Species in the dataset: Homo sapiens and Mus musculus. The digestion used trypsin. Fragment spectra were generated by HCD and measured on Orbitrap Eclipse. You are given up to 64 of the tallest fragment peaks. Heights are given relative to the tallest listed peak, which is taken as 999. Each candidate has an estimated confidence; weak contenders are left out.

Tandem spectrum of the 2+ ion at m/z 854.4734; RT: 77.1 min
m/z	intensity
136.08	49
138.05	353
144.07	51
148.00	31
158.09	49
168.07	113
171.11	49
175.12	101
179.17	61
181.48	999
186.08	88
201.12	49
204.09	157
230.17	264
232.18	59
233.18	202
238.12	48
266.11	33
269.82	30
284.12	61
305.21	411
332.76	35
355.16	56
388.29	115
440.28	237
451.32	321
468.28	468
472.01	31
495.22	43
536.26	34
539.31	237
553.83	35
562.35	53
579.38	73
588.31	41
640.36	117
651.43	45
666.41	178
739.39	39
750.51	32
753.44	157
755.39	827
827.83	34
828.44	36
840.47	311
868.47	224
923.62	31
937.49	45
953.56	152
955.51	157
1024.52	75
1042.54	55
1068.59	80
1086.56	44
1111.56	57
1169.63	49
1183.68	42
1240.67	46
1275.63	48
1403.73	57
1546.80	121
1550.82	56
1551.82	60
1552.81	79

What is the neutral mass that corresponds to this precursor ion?
(m/z − 1.00728) × 2 = 1706.932 Da.

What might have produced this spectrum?
(+304.21)-YATDISSSQK(+304.21)
Probability: 0.99
Also possible: -

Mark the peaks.
451.32: y1 | 579.38: y2 | 666.41: y3 | 753.44: y4 | 840.47: y5 | 953.56: y6 | 1068.59: y7 | 1169.63: y8 | 1240.67: y9 | 468.28: b1 | 539.31: b2 | 640.36: b3 | 755.39: b4 | 868.47: b5 | 955.51: b6 | 1042.54: b7 | 562.35: y2-NH3 | 937.49: b6-H2O | 1024.52: b7-H2O | 1111.56: b8-H2O | 440.28: a1 | 201.12: internal-IS | 136.08: imm. Y | 305.21: cleaved tag

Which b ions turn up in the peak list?
b1, b2, b3, b4, b5, b6 and b7.

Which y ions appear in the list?
y1, y2, y3, y4, y5, y6, y7, y8 and y9.